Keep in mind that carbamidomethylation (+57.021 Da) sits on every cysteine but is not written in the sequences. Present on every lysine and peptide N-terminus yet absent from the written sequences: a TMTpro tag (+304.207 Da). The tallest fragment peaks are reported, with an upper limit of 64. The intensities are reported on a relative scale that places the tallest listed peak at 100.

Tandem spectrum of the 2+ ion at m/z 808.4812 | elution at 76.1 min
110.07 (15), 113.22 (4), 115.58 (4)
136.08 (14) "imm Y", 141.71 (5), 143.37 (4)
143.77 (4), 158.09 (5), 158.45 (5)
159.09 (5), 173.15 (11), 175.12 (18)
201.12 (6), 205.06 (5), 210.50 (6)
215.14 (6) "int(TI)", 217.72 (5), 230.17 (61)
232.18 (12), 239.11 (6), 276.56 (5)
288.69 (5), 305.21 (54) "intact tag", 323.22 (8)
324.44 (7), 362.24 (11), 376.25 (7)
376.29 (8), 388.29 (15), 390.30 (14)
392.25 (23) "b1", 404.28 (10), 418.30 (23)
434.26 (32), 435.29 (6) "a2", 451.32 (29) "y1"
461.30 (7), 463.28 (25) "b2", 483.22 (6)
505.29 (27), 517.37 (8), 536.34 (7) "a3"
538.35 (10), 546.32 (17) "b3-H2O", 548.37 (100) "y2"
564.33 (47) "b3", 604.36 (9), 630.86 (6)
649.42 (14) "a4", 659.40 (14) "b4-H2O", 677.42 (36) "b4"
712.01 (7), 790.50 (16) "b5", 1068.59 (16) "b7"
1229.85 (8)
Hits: {"SATIIYDPK": "99%"}
Elemental formula: C62[13C]14H124N12[15N]4O21
Precursor mass error: +0.0 ppm
Backbone bonds with an ion: 7 of 8
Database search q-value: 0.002
Protein match: Copper-transporting ATPase 1 (Atp7a, Q64430)
Order taken from the database: Y6-D7

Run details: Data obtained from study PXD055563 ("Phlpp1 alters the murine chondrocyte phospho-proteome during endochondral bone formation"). Sample species: Mus musculus. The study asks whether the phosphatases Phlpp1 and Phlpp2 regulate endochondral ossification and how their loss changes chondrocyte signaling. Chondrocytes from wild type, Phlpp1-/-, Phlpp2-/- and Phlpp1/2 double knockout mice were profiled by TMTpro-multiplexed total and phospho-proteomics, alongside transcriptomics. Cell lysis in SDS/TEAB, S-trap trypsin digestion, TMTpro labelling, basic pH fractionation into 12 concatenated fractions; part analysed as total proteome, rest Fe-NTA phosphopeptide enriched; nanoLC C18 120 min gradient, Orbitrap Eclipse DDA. Experimental condition: material: chondrocytes; extract: total protein (unenriched); fraction: 08. Enzyme used for proteolysis: trypsin.